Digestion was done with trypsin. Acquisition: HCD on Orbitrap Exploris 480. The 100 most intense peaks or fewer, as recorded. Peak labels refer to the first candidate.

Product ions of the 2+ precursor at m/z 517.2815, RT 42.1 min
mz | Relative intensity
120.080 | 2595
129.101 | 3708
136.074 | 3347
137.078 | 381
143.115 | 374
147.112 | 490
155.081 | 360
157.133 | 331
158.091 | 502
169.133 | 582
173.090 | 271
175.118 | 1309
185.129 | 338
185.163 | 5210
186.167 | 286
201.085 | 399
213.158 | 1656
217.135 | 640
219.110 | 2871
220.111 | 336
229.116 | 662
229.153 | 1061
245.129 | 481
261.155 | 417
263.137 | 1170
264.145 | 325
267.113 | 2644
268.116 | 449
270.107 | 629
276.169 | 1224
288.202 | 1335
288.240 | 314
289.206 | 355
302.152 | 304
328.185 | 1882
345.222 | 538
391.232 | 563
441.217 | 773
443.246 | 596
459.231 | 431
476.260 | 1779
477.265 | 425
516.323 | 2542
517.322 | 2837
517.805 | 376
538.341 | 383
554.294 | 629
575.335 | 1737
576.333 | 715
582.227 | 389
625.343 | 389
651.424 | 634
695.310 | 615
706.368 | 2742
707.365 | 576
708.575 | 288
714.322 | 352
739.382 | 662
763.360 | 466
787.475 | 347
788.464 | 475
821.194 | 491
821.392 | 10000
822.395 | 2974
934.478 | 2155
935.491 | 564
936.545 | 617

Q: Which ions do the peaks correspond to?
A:
* 175.118 = y1+
* 288.202 = y2+
* 345.222 = y3+
* 476.260 = y4+
* 575.335 = y5+
* 706.368 = y6+
* 821.392 = y7+
* 934.478 = y8+
* 213.158 = b2+
* 328.185 = b3+
* 158.091 = y1-NH3+
* 441.217 = b4-H2O+
* 185.163 = a2+
* 229.116 = int LD
* 302.152 = int MGL
* 186.167 = a2+ M+1
* 289.206 = y2+ M+1
* 477.265 = y4+ M+1
* 707.365 = y6+ M+1
* 822.395 = y7+ M+1

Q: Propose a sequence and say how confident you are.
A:
  VLDMVMGLR: 0.99

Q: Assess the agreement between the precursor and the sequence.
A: m/z calculated: 517.2803. Resulting error: +2.4 ppm.

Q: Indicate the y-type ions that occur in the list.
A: y1, y2, y3, y4, y5, y6, y7 and y8.

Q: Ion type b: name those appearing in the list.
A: b2 and b3.